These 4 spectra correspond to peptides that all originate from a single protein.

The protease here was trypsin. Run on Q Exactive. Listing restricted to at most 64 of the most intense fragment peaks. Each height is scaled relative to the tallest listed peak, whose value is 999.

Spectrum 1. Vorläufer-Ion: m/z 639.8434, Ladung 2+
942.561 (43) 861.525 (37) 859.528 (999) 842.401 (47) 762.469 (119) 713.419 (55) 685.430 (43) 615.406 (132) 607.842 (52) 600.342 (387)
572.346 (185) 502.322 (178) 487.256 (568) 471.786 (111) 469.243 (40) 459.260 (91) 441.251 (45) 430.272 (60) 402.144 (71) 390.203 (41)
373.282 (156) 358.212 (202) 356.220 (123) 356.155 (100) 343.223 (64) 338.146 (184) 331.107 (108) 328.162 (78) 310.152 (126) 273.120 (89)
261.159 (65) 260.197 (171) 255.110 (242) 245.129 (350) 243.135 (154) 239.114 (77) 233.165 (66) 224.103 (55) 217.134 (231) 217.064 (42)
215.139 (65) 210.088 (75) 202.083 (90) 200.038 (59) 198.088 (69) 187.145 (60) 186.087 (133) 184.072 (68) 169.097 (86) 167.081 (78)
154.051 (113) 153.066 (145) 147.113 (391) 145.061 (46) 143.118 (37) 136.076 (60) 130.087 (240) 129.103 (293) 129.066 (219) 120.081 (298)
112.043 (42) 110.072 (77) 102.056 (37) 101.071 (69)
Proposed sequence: AGGSM[+15.9949]PFLELLK, firm
Fragment ions:
101.071 a2
102.056 imm(E)
120.081 imm(F)
129.066 b2
129.103 y1-H2O
130.087 y1-NH3
145.061 internal GS
147.113 y1
184.072 internal GGS-H2O
186.087 b3
202.083 internal GGS
215.139 internal LE-CO
217.134 internal PF-CO
233.165 internal FL-CO
243.135 internal LE
245.129 internal PF
255.110 b4-H2O
260.197 y2
261.159 internal FL
273.120 b4
356.155 b5-CH4SO
356.220 internal LEL
358.212 internal PFL
373.282 y3
390.203 internal FLE
402.144 b5-H2O
430.272 y7(2+)
487.256 internal PFLE
502.322 y4
600.342 internal PFLEL
607.842 precursor-CH4SO(2+)
615.406 y5
713.419 internal PFLELL
762.469 y6
842.401 b9-CH4SO
859.528 y7
942.561 y8-CH4SO

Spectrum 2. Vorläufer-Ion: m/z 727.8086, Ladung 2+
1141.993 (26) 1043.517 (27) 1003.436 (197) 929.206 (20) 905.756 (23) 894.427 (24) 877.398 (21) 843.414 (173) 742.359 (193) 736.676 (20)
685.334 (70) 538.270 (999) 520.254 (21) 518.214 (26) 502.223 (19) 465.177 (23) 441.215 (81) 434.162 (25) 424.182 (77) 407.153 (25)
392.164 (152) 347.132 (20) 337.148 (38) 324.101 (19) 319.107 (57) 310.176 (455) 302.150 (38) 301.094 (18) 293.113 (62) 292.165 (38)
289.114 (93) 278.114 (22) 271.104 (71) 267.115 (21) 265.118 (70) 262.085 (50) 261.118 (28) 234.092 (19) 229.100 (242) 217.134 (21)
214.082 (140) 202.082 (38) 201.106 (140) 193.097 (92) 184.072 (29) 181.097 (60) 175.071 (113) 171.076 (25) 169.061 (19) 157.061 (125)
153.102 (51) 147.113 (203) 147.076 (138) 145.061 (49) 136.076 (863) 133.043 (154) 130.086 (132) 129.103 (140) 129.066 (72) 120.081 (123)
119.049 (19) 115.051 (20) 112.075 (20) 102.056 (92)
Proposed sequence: SSGGYC[+57.0215]TGFPMYK, firm
Fragment ions:
115.051 internal GG
120.081 imm(F)
129.103 y1-H2O
130.086 y1-NH3
133.043 imm(C(cam))
136.076 imm(Y)
145.061 internal SG
147.076 a2
147.113 y1
157.061 b2-H2O
175.071 b2
184.072 internal SGG-H2O
201.106 internal PM-CO
202.082 internal SGG
214.082 b3-H2O
229.100 internal PM
234.092 internal C[+57.0215]T-CO
261.118 a4
262.085 internal C[+57.0215]T
271.104 b4-H2O
278.114 internal GGY
289.114 b4
292.165 y2-H2O
301.094 internal C[+57.0215]TG-H2O
302.150 internal GFP
310.176 y2
319.107 internal C[+57.0215]TG
324.101 internal YC[+57.0215]
392.164 internal PMY
441.215 y3
502.223 y8(2+)
538.270 y4
685.334 y5
742.359 y6
843.414 y7
1003.436 y8

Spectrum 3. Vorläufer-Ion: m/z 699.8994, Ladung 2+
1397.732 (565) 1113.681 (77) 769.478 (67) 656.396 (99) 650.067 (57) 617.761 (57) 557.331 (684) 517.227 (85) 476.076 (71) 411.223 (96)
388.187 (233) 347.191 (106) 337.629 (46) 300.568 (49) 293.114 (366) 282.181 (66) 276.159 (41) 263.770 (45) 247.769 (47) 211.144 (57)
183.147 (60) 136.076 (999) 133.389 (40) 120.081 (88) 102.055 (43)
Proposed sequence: [-17.0265]-QIYELIVPIAEK, firm
Fragment ions:
102.055 imm(E)
136.076 imm(Y)
183.147 internal PI-CO
211.144 internal PI
276.159 y2
282.181 internal PIA
293.114 internal YE
347.191 y3
388.187 b3
411.223 internal PIAE
517.227 b4
557.331 y5
656.396 y6
769.478 y7

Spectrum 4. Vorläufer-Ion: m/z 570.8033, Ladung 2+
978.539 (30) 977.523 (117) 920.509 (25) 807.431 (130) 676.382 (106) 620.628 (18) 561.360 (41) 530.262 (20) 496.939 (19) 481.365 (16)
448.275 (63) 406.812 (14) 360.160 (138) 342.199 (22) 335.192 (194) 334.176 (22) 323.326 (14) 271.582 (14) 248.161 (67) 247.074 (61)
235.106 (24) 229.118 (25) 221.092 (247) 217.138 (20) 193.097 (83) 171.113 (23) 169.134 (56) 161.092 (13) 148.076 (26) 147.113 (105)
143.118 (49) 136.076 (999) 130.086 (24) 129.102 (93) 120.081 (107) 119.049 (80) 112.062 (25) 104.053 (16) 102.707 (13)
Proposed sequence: YGLMDLLSTK, firm
Fragment ions:
104.053 imm(M)
129.102 y1-H2O
130.086 y1-NH3
136.076 imm(Y)
143.118 internal GL-CO
147.113 y1
171.113 internal GL
193.097 a2
221.092 b2
229.118 internal DL
247.074 internal MD
248.161 y2
334.176 b3
335.192 y3
342.199 internal DLL
360.160 internal LMD
448.275 y4
561.360 y5
676.382 y6
807.431 y7
920.509 y8
977.523 y9

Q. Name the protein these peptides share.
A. Oligoendopeptidase F (TPE_0617, S5ZYI4, Treponema pedis).

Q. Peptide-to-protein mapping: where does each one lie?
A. QIYELIVPIAEK (251-262), YGLMDLLSTK (324-333), SSGGYCTGFPMYK (336-348), AGGSMPFLELLK (533-544).

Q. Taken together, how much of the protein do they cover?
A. 8% coverage, from 47 of 576 residues.